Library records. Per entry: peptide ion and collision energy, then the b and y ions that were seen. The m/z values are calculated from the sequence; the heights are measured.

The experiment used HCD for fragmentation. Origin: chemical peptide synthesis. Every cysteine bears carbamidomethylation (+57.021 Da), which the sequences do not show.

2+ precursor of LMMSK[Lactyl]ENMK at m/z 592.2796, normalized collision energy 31
147.113 14 y1
245.132 58 b2
278.153 5 y2
332.164 1 b5^2+
361.181 1 y5^2+
376.172 2 b3
392.196 18 y3
396.685 1 b6^2+
404.697 3 y6^2+
453.707 1 b7^2+
463.204 1 b4
470.217 10 y7^2+
521.239 17 y4
535.738 3 y8^2+
721.355 19 y5
792.363 1 b6
808.387 72 y6
939.427 100 y7
1037.446 1 b8
1070.468 23 y8

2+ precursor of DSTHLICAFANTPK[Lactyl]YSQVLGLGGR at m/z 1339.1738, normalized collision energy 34
175.119 100 y1
441.173 52 b4
554.257 82 b5
572.352 19 y6
667.341 25 b6
1346.743 39 y12

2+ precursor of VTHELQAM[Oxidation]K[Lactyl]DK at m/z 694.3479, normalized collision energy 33
147.113 22 y1
201.123 5 b2
262.140 16 y2
338.182 38 b3
462.256 29 y3
467.225 46 b4
580.309 17 b5
594.290 100 y9^2+
609.291 12 y4
644.814 25 y10^2+
680.328 34 y5
708.367 9 b6
779.405 11 b7
808.387 24 y6
921.471 50 y7
926.440 8 b8
1050.514 47 y8
1187.573 15 y9

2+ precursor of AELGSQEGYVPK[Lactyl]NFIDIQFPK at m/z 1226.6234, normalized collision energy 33
147.113 6 y1
201.087 12 b2
244.166 28 y2
314.171 6 b3
371.193 6 b4
391.234 14 y3
458.225 2 b5
519.293 12 y4
586.283 6 b6
632.377 20 y5
709.888 3 y11^2+
715.326 4 b7
747.404 19 y6
772.347 4 b8
860.488 7 y7
935.411 6 b9
1007.556 7 y8
1034.479 2 b10
1121.599 10 y9
1321.715 5 y10
1418.768 100 y11
1517.836 18 y12
1680.900 5 y13
1737.921 10 y14
1866.964 3 y15

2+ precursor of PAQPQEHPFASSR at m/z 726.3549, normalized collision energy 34
169.097 19 b2
175.119 11 y1
297.156 36 b3
349.183 7 y3
420.220 4 y4
567.289 4 y5
578.281 46 y10^2+
651.310 6 b6
664.341 49 y6
788.369 7 b7
801.400 24 y7
930.443 13 y8
1058.501 5 y9
1155.554 100 y10

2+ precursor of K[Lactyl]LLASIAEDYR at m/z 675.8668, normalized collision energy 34
175.119 11 y1
314.207 41 b2
338.182 57 y2
385.245 2 b7^2+
427.292 34 b3
453.209 6 y3
498.329 3 b4
582.252 4 y4
653.289 19 y5
766.373 13 y6
853.405 45 y7
924.442 67 y8
1037.526 100 y9
1150.610 16 y10